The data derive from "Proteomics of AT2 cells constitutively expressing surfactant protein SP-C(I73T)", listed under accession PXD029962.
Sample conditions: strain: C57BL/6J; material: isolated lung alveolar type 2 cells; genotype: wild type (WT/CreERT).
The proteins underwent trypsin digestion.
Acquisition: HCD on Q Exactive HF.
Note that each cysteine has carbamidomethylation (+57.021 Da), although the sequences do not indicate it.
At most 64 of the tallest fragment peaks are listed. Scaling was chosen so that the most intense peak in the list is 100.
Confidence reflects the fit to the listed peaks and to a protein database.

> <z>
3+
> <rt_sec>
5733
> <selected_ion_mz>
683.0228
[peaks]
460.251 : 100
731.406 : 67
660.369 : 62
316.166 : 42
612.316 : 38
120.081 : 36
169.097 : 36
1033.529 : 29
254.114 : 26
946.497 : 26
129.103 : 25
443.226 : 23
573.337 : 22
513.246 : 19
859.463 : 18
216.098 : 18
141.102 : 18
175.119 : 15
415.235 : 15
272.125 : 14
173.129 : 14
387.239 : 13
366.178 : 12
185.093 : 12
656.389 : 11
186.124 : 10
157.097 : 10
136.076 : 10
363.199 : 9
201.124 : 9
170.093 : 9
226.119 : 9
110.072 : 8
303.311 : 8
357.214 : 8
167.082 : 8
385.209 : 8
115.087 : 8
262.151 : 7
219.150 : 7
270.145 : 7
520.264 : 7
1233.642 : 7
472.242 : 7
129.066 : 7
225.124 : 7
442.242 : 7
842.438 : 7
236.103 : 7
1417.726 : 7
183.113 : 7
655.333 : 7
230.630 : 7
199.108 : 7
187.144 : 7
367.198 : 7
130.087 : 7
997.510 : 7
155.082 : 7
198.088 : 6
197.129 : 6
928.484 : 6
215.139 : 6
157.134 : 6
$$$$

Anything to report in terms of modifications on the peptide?
No.

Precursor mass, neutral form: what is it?
Neutral mass = 3 × (m/z − 1.00728) = 2046.047 Da.

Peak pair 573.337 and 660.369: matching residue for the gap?
For a gap of 87.032, the match is serine (S), with residue mass 87.032.

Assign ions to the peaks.
175.119 y1 +R; 262.151 y2 +S; 363.199 y3 +T; 460.251 y4 +P; 230.630 y4²⁺; 573.337 y5 +L; 660.369 y6 +S; 731.406 y7 +A; 859.463 y8 +Q; 946.497 y9 +S; 1033.529 y10 +S; 1233.642 y12 +SL; 1417.726 y14 +PS; 216.098 b3 +GGT; 442.242 y4-H2O; 443.226 y4-NH3; 842.438 y8-NH3; 928.484 y9-H2O; 198.088 b3-H2O; 366.178 b5-H2O; 513.246 b6-H2O; 612.316 b7-H2O; 141.102 PA-CO internal; 157.097 PS-CO internal; 167.082 PS-H2O internal; 169.097 PA internal; 173.129 SL-CO internal; 183.113 SL-H2O internal; 185.093 PS internal; 197.129 VP internal; 199.108 TP internal; 201.124 SL internal; 254.114 PSS-H2O internal; 270.145 TPA internal; 272.125 PSS internal; 316.166 PAF internal; 385.209 PSSL internal; 415.235 PAFV internal; 472.242 PSSLS internal; 120.081 Imm-F

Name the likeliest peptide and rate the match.
- GGTPAFVPSSLSSQASLPTSR (high)

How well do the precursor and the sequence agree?
The expected m/z is 683.0200, making the error +4.1 ppm.

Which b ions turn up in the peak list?
b3.